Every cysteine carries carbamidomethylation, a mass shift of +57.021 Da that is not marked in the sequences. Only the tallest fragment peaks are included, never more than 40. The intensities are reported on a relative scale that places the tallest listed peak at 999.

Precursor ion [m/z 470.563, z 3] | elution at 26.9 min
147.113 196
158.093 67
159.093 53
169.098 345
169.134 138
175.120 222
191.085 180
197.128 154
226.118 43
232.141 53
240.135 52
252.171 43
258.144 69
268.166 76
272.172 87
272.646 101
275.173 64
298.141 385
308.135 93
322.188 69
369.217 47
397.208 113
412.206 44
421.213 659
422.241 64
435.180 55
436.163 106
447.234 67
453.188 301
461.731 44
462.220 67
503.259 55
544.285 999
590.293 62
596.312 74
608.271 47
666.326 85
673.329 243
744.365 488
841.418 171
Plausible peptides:
  SMKDKTEWEQK: 90%
Modified residues: none | Monoisotopic mass: 1408.6657 Da | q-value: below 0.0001 | Species: Bombyx mori | Observed mass: 1408.667 Da | Order taken from the database: S1-M2, K3-K5, T6-E9
Labelled peaks:
147.11 → y1+
159.09 → imm W
191.09 → a2+
258.14 → y2-NH3+
275.17 → y2+
590.29 → b5+
596.31 → y9++
673.33 → b6-H2O+
Further peaks fit a co-eluting peptide: VPAEPGAGSR (2+), giving y1+ 175.12, b2+ 197.13, b3+ 268.17, b4+ 397.21, y5+ 447.23, y6+ 544.29, y8+ 744.37, y9+ 841.42

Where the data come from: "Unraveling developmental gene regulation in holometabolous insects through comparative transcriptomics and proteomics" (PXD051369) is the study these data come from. Sample species: Bombyx mori. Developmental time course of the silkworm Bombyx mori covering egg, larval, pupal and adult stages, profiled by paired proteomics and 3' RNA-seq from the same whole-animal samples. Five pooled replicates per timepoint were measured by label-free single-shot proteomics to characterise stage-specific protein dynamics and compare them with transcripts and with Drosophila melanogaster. Recorded for this sample: material: whole animal; time: pupa, day 3 post-pupation; stage: pupa. Proteolytic enzyme: trypsin. Setup: Orbitrap Exploris 480, HCD.